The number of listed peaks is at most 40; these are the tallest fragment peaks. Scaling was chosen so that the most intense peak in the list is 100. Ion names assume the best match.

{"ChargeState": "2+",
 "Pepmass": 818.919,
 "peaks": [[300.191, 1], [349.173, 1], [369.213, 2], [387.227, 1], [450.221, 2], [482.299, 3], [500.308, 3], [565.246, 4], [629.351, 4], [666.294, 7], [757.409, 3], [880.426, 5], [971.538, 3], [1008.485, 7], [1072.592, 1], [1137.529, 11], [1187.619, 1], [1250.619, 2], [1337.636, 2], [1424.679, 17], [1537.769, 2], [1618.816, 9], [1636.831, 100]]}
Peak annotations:
300.191: b3+
349.173: y3+
369.213: b4-H2O+
387.227: b4+
450.221: y4+
482.299: b5-H2O+
500.308: b5+
565.246: y5+
629.351: b6+
666.294: y6+
757.409: b7+
880.426: y7+
971.538: b8+
1008.485: y8+
1072.592: b9+
1137.529: y9+
1187.619: b10+
1250.619: y10+
1337.636: y11+
1424.679: y12+
1537.769: y13+
1636.831: parent+
Ranked matches: {"VISSIEQK(hib)TDTSDK": "90%"}
Mods: hydroxyisobutyrylation on K8
Chemical formula: C68H117N17O29
Calculated mass: 1635.8203 Da
Matched intensity: 95%
Bonds covered: 11 of 13
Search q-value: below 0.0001
Protein: 14-3-3 protein theta (Ywhaq, P68254)
Position in protein: 61-74
Measured neutral mass: 1635.823 Da
Order taken from the database: S12-K14

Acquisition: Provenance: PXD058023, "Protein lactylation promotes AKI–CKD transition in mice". Sample: Mus musculus. Sample details: material: kidney. Peptides were generated by digestion with trypsin. Acquisition instrument: timsTOF Pro. Note that fragments of known charge are reported as if singly charged.